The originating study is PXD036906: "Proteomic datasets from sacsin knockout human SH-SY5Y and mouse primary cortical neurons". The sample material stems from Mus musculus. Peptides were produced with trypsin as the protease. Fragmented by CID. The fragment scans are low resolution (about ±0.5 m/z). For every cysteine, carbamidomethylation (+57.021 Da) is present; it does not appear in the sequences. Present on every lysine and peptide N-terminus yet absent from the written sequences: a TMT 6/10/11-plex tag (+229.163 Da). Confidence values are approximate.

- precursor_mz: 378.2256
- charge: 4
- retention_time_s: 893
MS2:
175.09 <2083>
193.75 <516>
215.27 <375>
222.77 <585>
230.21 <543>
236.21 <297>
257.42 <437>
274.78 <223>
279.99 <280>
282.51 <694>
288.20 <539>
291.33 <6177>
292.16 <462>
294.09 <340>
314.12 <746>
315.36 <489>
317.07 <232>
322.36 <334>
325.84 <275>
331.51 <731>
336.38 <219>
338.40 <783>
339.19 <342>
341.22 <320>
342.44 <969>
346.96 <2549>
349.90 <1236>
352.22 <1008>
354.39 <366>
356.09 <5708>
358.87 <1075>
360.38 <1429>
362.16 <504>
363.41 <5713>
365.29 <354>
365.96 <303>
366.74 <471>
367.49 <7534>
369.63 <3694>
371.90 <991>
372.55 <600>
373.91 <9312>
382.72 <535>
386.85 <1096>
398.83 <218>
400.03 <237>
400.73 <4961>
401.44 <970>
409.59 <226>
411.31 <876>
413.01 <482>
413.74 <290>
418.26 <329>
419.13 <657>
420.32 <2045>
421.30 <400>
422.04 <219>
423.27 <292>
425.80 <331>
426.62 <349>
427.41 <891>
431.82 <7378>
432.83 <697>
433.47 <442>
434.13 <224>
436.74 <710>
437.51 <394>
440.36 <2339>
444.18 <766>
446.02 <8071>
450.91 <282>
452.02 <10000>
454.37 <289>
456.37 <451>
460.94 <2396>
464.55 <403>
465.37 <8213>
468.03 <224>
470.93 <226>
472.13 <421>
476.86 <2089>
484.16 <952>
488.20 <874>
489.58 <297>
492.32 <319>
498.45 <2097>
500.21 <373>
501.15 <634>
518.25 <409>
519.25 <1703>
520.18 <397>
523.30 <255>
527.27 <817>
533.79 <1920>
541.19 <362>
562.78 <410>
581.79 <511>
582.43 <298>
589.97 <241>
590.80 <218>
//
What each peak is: 175.09 = y1 +R; 291.33 = y4²⁺ +HLR; 356.09 = y5²⁺ +E; 420.32 = y6²⁺ +E; 476.86 = y7²⁺ +L; 527.27 = y8²⁺ +T; 400.73 = b5²⁺; 465.37 = b6²⁺ +E; 533.79 = b7²⁺ +H; 446.02 = b9³⁺ +LR; 373.91 = p-H2O⁴⁺
Leading candidate: RATLEEHLRR
Estimated confidence: 99%
Alternatives: none found
Modifications: only the fixed ones; Chemical formula: C61[13C]4H113N22[15N]O18; Explained intensity: 38%; Backbone bonds with an ion: 7 of 9; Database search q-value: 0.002; From protein: Centrosomal protein of 170 kDa (Cep170, Q6A065); Location: 392-401; Taxon: Mus musculus